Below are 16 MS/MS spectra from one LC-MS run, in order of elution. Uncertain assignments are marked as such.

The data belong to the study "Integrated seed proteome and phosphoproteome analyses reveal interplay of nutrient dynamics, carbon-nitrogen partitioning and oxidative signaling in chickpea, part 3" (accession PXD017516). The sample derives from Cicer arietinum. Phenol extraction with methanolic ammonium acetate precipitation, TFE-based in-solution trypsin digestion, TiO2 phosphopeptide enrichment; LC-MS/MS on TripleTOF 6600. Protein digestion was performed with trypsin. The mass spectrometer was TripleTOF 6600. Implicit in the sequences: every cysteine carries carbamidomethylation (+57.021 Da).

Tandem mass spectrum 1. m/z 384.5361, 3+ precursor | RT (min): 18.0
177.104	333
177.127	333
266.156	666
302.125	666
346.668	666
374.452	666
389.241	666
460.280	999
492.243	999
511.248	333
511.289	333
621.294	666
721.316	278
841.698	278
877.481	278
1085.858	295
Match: KYAEEAAELK
Confidence: 90%
Explained intensity: 55%
Annotation:
ion	m/z
y5++	266.16
b6++	346.67
y3	389.24
y4	460.28
b4	492.24
b5	621.29

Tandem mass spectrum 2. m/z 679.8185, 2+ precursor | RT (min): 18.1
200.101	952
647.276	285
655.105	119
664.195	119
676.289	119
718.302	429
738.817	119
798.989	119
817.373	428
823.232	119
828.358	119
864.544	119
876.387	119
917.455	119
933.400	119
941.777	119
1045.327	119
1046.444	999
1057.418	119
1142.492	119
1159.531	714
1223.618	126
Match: AQLNDVANNDER
Confidence: 90%
Explained intensity: 69% | Protein match: starch synthase (LOC101496673, A0A1S2YH20)
Annotation:
ion	m/z
b2	200.10
y5	647.28
y6	718.30
y7	817.37
y9	1046.44
y10-NH3	1142.49
y10	1159.53

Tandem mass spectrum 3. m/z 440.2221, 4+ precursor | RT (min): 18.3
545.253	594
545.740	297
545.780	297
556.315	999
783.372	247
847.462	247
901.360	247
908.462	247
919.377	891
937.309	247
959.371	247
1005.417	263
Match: KAGAEVIGISGDDSSSHK
Confidence: 60%
Annotation:
ion	m/z
y11++	545.25
b6	556.32
y9-H2O	901.36
y9	919.38

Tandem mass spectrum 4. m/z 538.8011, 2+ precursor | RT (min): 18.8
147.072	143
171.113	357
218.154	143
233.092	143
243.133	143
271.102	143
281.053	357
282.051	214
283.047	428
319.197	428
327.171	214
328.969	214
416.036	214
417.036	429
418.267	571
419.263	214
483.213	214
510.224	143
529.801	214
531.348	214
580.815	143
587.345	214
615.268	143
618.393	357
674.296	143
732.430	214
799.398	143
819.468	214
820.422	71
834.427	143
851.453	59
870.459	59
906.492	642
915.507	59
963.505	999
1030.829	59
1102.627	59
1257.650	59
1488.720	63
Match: IGSSNSIVTAK
Confidence: 99%
Explained intensity: 51% | Protein match: dihydrolipoyl dehydrogenase (LOC101506895, A0A1S2YQ32)
Annotation:
ion	m/z
b2	171.11
y2	218.15
y3	319.20
b4-H2O	327.17
y4	418.27
p-H2O++	529.80
y5	531.35
y6	618.39
y7	732.43
y8	819.47
y9	906.49
y10	963.51

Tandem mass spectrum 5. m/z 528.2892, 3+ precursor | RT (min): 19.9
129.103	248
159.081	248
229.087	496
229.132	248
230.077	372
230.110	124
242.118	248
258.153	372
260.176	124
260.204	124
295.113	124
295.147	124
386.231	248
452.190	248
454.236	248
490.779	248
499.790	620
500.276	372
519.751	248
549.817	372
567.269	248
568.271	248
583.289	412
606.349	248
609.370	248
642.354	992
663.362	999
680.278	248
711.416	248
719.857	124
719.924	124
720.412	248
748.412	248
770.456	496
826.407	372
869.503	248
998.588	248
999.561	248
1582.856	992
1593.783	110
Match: SGLNNVEVKPQGVNK
Confidence: 90%
Explained intensity: 42% | Protein match: alpha,alpha-trehalose-phosphate synthase (UDP-forming) (LOC101489971, A0A1S2YEP5)
Annotation:
ion	m/z
y1-H2O	129.10
y9-H2O++	490.78
y9++	499.79
b6-NH3	568.27
y11++	606.35
y6	642.35
y12++	663.36
y14++	748.41
y7	770.46
p	1582.86

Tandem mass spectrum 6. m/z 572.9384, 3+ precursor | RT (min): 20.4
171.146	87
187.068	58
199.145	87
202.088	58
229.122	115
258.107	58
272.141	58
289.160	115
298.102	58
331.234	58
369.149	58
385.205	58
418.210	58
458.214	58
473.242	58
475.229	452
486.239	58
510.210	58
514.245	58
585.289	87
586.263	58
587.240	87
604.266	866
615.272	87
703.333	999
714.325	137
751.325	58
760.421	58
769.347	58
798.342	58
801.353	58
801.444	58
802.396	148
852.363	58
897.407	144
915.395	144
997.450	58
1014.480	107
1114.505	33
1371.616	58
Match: VVEGEAESNVVEGENR
Confidence: 99%
Explained intensity: 80% | Protein match: Translocase of chloroplast 159, chloroplastic-like (LOC101501712, A0A1S2YFW9)
Annotation:
ion	m/z
a2	171.15
int EG	187.07
b2	199.15
int GEA	258.11
y2	289.16
b4	385.21
y3	418.21
y4	475.23
b5	514.25
b6	585.29
y5-H2O	586.26
y5-NH3	587.24
y5	604.27
y6	703.33
b7	714.33
y14-NH3++	751.33
b8	801.35
y7	802.40
b9-H2O	897.41
b9	915.40
b10-NH3	997.45
b10	1014.48
y10-H2O	1114.51
y13-H2O	1371.62

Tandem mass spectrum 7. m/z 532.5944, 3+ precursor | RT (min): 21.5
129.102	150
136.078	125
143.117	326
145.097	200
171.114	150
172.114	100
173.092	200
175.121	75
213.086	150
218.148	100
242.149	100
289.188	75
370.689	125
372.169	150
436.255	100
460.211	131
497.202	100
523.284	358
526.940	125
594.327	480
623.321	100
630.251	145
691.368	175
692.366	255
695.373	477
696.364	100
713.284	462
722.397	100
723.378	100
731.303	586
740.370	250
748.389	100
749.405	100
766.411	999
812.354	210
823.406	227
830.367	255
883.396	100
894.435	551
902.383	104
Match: YAHEETVATASFAAK
Confidence: 99%
Explained intensity: 67% | Protein match: 4-hydroxy-3-methylbut-2-enyl diphosphate reductase (LOC101489866, A0A1S2YN96)
Annotation:
ion	m/z
y1-H2O	129.10
imm Y	136.08
int VA-CO	143.12
y3++	145.10
int VA	171.11
int AT	173.09
y2	218.15
y3	289.19
b3	372.17
y4	436.26
int HEET	497.20
y5	523.28
y6	594.33
b5	630.25
y7	695.37
b6-H2O	713.28
b6	731.30
y8-H2O	748.39
y8	766.41
b7-H2O	812.35
b7	830.37
b8-H2O	883.40

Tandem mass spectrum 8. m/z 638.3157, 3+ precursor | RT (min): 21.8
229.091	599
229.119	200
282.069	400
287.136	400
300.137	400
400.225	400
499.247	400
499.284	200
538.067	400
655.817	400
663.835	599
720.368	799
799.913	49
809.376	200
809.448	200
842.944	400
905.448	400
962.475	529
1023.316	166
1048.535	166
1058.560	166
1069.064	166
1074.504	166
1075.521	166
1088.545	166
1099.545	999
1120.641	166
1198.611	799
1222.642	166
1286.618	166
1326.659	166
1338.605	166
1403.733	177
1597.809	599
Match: NNSSAIQVHGLAEGATSEK
Confidence: 90%
Explained intensity: 51% | Protein match: Vacuolar protein sorting-associated protein 51 homolog (LOC101503719, A0A1S3E3L7)
Annotation:
ion	m/z
b2	229.09
y13++	663.84
y14++	720.37
y17++	842.94
y9	905.45
y10	962.48
y11	1099.55
y12	1198.61
y13	1326.66
y16	1597.81

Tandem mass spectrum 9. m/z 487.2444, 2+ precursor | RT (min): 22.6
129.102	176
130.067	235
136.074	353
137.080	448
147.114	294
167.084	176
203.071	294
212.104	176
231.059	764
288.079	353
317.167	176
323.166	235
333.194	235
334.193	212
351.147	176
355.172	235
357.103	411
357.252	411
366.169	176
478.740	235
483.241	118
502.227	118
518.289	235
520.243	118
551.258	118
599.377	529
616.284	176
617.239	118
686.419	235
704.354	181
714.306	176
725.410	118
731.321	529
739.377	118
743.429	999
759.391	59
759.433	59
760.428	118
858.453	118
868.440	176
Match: DDGSLEPLK
Confidence: 99%
Explained intensity: 48% | Protein match: Probable alanine--tRNA ligase, chloroplastic (LOC101488429, A0A1S2Y7R7)
Annotation:
ion	m/z
y1-H2O	129.10
y1	147.11
b2	231.06
b3	288.08
b4-H2O	357.10
y3	357.25
p-NH3++	478.74
y5	599.38
b6	617.24
y6	686.42
b7	714.31
y7-H2O	725.41
y7	743.43
y8	858.45

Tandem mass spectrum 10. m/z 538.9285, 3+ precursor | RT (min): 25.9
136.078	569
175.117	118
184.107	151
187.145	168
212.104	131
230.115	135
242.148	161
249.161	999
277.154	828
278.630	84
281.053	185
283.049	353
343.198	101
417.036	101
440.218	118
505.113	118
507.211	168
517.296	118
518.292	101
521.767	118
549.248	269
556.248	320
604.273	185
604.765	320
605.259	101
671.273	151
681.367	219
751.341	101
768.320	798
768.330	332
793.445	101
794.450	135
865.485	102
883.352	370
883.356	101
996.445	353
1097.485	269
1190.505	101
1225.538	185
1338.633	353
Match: LYIQTIDPDHEDR
Confidence: 99%
Explained intensity: 64% | Protein match: Catalase (LOC101513499, A0A1S2Y835)
Annotation:
ion	m/z
imm Y	136.08
y1	175.12
int QT-H2O	212.10
int QT	230.12
int IQ	242.15
a2	249.16
b2	277.15
y4++	278.63
int IQT	343.20
b4	518.29
y9++	549.25
y4	556.25
y10-H2O++	604.27
y10-NH3++	604.77
y5	671.27
y12++	751.34
y6	768.33
y7	883.36
y8	996.45
y9	1097.49
y10	1225.54
y11	1338.63

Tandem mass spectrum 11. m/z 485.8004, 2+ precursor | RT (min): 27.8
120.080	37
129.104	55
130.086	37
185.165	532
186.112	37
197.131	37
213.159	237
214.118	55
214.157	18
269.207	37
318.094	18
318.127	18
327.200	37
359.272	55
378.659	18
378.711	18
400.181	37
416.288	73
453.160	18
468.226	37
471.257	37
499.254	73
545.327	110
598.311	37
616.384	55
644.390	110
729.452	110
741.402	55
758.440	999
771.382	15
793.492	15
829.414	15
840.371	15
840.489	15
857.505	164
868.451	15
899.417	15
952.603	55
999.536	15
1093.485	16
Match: LVNVEGVLK
Confidence: 99%
Explained intensity: 75% | Protein match: 4a-hydroxytetrahydrobiopterin dehydratase (LOC101493781, A0A1S2YQB7)
Annotation:
ion	m/z
y1-NH3	130.09
a2	185.17
b2	213.16
int VN	214.12
b3	327.20
y3	359.27
int NVEG	400.18
y4	416.29
y5	545.33
y6	644.39
y7-NH3	741.40
y7	758.44
y8-NH3	840.49
y8	857.51

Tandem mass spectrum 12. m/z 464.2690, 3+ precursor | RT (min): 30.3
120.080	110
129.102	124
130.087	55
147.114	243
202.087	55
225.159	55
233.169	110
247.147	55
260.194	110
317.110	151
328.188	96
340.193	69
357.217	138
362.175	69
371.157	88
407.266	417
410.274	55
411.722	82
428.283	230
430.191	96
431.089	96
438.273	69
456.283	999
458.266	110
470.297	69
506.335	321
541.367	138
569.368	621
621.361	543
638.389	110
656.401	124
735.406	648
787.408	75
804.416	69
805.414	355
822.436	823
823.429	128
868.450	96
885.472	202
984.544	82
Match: KLDVLSNDVFIK
Confidence: 99%
Explained intensity: 86% | Protein match: Fructose-1,6-bisphosphatase, cytosolic (LOC101493514, A0A1S2Z7W8)
Annotation:
ion	m/z
imm F	120.08
y1-H2O	129.10
y1-NH3	130.09
y1	147.11
b2-NH3	225.16
int VF	247.15
y2	260.19
int SND	317.11
int LDV	328.19
b3-NH3	340.19
b3	357.22
int DVF	362.18
y3	407.27
y7++	411.72
b4-H2O	438.27
b4	456.28
p-H2O+++	458.27
y4	506.34
b5	569.37
y5	621.36
b6-H2O	638.39
b6	656.40
y6	735.41
y7-H2O	804.42
y7-NH3	805.41
y7	822.44
b8-NH3	868.45
b8	885.47
b9	984.54

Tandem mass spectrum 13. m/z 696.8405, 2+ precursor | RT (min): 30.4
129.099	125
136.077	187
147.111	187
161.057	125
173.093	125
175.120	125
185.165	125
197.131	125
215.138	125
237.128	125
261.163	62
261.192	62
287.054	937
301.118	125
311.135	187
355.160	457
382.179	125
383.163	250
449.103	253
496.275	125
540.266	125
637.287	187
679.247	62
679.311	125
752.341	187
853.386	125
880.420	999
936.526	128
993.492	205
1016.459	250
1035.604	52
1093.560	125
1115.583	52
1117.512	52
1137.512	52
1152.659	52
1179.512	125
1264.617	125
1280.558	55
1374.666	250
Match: QGDVLGSVAEFDR
Confidence: 99%
Explained intensity: 29% | Protein match: Uncharacterized protein LOC101491022 (LOC101491022, A0A1S2XWP0)
Annotation:
ion	m/z
y1	175.12
b3	301.12
b4-H2O	382.18
b4-NH3	383.16
y5	637.29
y8	880.42
y9	993.49
y12	1264.62

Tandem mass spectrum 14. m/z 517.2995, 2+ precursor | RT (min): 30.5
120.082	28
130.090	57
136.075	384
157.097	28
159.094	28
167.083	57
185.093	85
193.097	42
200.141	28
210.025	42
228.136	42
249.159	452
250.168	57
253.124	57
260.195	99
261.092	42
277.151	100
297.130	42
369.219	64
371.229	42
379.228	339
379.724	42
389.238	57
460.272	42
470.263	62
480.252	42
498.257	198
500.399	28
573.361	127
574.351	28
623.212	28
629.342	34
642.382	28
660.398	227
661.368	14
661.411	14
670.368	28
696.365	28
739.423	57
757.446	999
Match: YLPSLAELK
Confidence: 99%
Explained intensity: 79% | Protein match: Acyl-coenzyme A oxidase 4, peroxisomal (LOC101514661, A0A1S2Z369)
Annotation:
ion	m/z
imm Y	136.08
int PS-CO	157.10
int PS-H2O	167.08
int PS	185.09
a2	249.16
y2	260.20
b2	277.15
y3-H2O	371.23
y7++	379.23
y3	389.24
y4	460.27
int PSLAE	498.26
y5	573.36
y6-H2O	642.38
y6	660.40
y7-H2O	739.42
y7	757.45

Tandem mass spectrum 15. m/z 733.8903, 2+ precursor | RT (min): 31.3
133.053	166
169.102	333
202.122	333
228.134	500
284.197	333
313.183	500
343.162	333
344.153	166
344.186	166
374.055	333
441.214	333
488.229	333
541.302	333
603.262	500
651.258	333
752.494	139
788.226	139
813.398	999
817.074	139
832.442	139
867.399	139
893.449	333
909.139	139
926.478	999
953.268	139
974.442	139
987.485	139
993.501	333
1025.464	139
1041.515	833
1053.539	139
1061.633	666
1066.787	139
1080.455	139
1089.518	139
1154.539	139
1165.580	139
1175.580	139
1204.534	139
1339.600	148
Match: VVNLDLPIDDPEK
Confidence: 99%
Explained intensity: 41% | Protein match: Probable acetyltransferase NATA1-like (LOC101489926, A0A1S2Z3X4)
Annotation:
ion	m/z
b3	313.18
int NLD	343.16
y4	488.23
b5	541.30
y5	603.26
y7	813.40
y8	926.48
y9	1041.52

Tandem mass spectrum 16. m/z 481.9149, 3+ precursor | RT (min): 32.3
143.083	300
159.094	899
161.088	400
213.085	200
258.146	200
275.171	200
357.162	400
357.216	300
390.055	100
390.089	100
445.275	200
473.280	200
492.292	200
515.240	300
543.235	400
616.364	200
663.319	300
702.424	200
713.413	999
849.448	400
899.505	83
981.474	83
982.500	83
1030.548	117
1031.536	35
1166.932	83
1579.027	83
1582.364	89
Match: STPQMWPDLIQK
Confidence: 90%
Explained intensity: 48%
Annotation:
ion	m/z
imm W	159.09
a3	258.15
y2	275.17
int PQM	357.16
y6++	357.22
y5	616.36
y6	713.41
y7	899.51
y8	1030.55